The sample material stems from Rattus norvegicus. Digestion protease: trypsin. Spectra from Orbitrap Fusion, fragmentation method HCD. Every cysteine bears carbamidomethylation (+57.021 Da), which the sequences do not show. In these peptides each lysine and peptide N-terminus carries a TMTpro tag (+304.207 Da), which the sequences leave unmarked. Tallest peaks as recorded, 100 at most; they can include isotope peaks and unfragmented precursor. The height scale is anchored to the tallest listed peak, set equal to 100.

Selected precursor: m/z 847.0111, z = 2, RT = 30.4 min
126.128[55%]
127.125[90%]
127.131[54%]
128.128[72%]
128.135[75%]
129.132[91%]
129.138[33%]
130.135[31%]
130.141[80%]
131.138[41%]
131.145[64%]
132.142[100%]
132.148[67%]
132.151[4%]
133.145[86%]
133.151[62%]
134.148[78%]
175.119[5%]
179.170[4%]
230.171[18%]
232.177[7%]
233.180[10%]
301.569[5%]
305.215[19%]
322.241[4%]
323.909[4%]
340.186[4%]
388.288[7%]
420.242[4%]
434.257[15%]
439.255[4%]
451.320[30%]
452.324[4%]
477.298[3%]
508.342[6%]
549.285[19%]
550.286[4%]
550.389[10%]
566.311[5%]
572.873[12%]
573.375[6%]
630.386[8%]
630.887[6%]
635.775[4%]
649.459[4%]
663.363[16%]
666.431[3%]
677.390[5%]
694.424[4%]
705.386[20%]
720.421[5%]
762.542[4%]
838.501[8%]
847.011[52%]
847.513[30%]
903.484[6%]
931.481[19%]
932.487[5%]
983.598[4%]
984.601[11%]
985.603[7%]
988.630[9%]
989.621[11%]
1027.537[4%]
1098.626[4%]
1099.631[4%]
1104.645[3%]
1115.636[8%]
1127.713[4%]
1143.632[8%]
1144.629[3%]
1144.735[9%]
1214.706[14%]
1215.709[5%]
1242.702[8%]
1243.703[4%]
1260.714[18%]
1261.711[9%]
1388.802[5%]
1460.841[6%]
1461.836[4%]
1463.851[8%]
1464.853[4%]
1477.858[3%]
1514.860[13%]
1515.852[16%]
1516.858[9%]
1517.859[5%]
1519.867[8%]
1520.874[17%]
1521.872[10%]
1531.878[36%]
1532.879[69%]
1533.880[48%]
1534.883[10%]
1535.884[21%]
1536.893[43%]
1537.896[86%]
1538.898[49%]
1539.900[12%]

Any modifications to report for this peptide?
No modifications to list.

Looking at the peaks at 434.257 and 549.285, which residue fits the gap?
The spacing comes out at 115.028. That corresponds to aspartate (D), residue mass 115.027.

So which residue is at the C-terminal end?
K, lysine.

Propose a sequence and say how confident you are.
EDRPELVVK [99%]

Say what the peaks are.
{"451.320": "y1", "550.389": "y2", "649.459": "y3", "762.542": "y4", "988.630": "y6", "1144.735": "y7", "572.873": "y7(2+)", "630.386": "y8(2+)", "434.257": "b1", "549.285": "b2", "705.386": "b3", "931.481": "b5", "1143.632": "b7", "1242.702": "b8", "1127.713": "y7-NH3", "1027.537": "b6-NH3", "677.390": "a3", "903.484": "a5", "1115.636": "a7", "1214.706": "a8", "838.501": "parent-NH3(2+)", "847.011": "parent(2+)", "340.186": "PEL internal", "439.255": "PELV internal", "305.215": "tag ion", "126.128": "reporter ion", "127.125": "reporter ion", "127.131": "reporter ion", "128.128": "reporter ion", "128.135": "reporter ion", "129.132": "reporter ion", "129.138": "reporter ion", "130.135": "reporter ion", "130.141": "reporter ion", "131.138": "reporter ion", "131.145": "reporter ion", "132.142": "reporter ion", "132.148": "reporter ion", "132.151": "reporter ion", "133.145": "reporter ion", "133.151": "reporter ion", "134.148": "reporter ion", "452.324": "y1+i", "550.286": "b2+i", "573.375": "y7(2+)+i", "630.887": "y8(2+)+i", "847.513": "parent(2+)+i", "932.487": "b5+i", "1144.629": "b7+i", "1215.709": "a8+i", "1243.703": "b8+i"}

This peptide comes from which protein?
Protein SCAI (Scai, A0A8I6GB80), residues 170 to 178.

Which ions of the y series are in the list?
y1, y2, y3, y4, y6, y7 and y8.

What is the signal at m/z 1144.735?
m/z 1144.735 = y7; the last 7 residues (RPELVVK), charge 1+.